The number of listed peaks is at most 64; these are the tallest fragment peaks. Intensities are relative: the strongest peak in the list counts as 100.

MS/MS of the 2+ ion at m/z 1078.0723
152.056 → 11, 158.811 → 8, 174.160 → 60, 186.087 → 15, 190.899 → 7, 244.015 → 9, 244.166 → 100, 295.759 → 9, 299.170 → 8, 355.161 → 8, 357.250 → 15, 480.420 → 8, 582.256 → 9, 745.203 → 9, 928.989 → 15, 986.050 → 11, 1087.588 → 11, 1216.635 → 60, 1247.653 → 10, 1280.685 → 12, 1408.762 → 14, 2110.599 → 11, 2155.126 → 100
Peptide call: NALPDHVQIVEPQEEVLPK
Probability correct: 90%
Alternatives: none in contention
Theoretical neutral mass: 2154.1321 Da | Precursor mass error: -0.9 ppm | Share of listed intensity explained: 66% | Bonds covered: 7 of 18 | Protein: Small ribosomal subunit protein uS3 (rps-3, P48152) | Location: 204-222 | Observed mass: 2154.130 Da | Residues the ladder does not order: N1-A2, P4-V7, Q8-V10, P12-V16, P18-K19
What each peak is: {"244.17": "y2", "357.25": "y3", "1408.76": "y12", "928.99": "y16^2", "186.09": "b2", "299.17": "b3", "1087.59": "b10", "1216.64": "b11", "2155.13": "p", "355.16": "int EPQ"}

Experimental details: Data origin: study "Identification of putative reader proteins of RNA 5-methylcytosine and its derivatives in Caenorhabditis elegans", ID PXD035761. Source species: Caenorhabditis elegans. The peptides come from proteins digested with trypsin. Note that the instrument was Q Exactive. Processing: isotope clusters collapsed and converted to charge 1; other peaks left as measured.